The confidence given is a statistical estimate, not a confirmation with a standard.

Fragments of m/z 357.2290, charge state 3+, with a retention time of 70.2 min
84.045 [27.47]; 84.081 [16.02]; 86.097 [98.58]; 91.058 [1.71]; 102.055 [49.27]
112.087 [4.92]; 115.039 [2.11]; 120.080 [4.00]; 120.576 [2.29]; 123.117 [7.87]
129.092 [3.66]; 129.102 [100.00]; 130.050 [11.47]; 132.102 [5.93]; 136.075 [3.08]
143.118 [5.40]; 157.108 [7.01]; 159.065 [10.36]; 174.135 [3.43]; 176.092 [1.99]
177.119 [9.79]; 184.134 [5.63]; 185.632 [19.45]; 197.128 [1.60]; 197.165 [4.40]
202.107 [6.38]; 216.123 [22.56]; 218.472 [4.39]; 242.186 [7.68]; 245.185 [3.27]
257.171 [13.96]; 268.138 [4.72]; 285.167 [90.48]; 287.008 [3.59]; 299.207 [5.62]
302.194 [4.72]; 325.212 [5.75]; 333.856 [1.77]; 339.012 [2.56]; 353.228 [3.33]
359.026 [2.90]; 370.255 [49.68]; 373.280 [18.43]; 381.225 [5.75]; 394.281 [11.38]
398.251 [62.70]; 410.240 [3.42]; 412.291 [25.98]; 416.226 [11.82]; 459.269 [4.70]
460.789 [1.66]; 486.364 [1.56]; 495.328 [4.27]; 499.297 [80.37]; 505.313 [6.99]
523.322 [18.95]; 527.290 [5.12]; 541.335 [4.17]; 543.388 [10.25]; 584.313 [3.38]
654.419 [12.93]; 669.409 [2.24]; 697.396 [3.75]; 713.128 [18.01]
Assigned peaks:
* 132.102 = y1+
* 245.185 = y2+
* 373.280 = y3+
* 486.364 = y4+
* 543.388 = y5+
* 285.167 = b2+
* 398.251 = b3+
* 527.290 = b4+
* 584.313 = b5+
* 697.396 = b6+
* 654.419 = y6-H2O+
* 268.138 = b2-NH3+
* 381.225 = b3-NH3+
* 460.789 = b8-H2O++
* 257.171 = a2+
* 370.255 = a3+
* 499.297 = a4+
* 242.186 = int(LK)
* 299.207 = int(GLK)
* 412.291 = int(GLKL)
* 84.045 = Imm-E-H2O
* 84.081 = Imm-K-NH3
* 86.097 = Imm-L/I
* 102.055 = Imm-E
* 112.087 = Imm-R-NH3
Ranked matches:
* RQIEGLKLL (near certain)
PTMs: none
Chemical formula: C48H88N14O13
Calculated monoisotopic mass: 1068.6655 Da
Precursor mass error: -0.3 ppm
Matched intensity: 64%
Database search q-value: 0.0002
Protein: Lon protease homolog 2, peroxisomal (LONP2, Q86WA8)
Protein positions: 220-228
Protein's organism: Homo sapiens
Precursor neutral mass: 1068.665 Da

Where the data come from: Sample origin: Homo sapiens. Conditions of this sample: extract: MHC class I immunoprecipitated peptides. Was there a digestion step? No, the peptides were measured without protease treatment. Run on orbitrap.